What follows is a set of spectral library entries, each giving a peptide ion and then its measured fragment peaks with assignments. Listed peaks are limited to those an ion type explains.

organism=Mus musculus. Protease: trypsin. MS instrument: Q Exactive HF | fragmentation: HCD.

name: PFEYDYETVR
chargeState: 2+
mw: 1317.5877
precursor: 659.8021
x: [120.081, 136.076, 158.093, 175.119, 217.134, 245.129, 374.171, 375.233, 667.341, 782.372, 945.429, 1056.467, 1074.473, 1221.545]
rel: [45, 50, 9, 50, 100, 44, 18, 11, 42, 17, 37, 8, 47, 33]
ann: ["immonium F", "immonium Y", "y1-NH3", "y1", "a2", "b2", "b3", "y3", "y5", "y6", "y7", "y8-H2O", "y8", "y9"]
Confidence: near certain

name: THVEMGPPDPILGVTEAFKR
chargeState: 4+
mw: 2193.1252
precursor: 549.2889
x: [120.081, 175.119, 239.114, 310.140, 324.228, 326.172, 376.207, 423.223, 454.254, 467.223, 510.797, 521.320, 615.864, 627.288, 637.275, 650.360, 655.287, 721.904, 751.413, 907.498, 1020.590]
rel: [89, 48, 78, 55, 19, 14, 18, 15, 19, 32, 32, 31, 50, 14, 22, 23, 100, 16, 48, 75, 63]
ann: ["immonium F", "y1", "b2", "PPD internal", "PIL internal", "DPI internal", "y6^2", "PDPI internal", "y8^2", "b4", "y9^2", "y4", "y11^2", "a6", "b6-H2O", "y5", "b6", "y13^2", "y6", "y8", "y9"]
Confidence: near certain

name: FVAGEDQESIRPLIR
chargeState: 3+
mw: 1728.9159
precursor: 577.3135
x: [120.081, 129.066, 143.118, 169.060, 171.113, 173.129, 175.119, 183.112, 187.072, 199.181, 201.124, 219.149, 227.175, 247.144, 258.108, 318.180, 427.784, 498.339, 547.820, 556.333, 613.844, 706.878, 742.397, 791.929, 837.526, 966.578]
rel: [100, 4, 4, 2, 5, 5, 17, 2, 2, 4, 4, 54, 3, 11, 3, 2, 4, 7, 2, 18, 7, 16, 53, 6, 2, 2]
ann: ["immonium F", "AG internal", "VA-CO internal", "GE-H2O internal", "VA internal", "SI-CO internal", "y1", "SI-H2O internal", "GE internal", "LI-CO internal", "SI internal", "a2", "LI internal", "b2", "QE internal", "b3", "y7^2", "y4", "y9-NH3^2", "y9^2", "y10^2", "y12^2", "y13^2", "y14^2", "y7-NH3", "y8-NH3"]
Confidence: near certain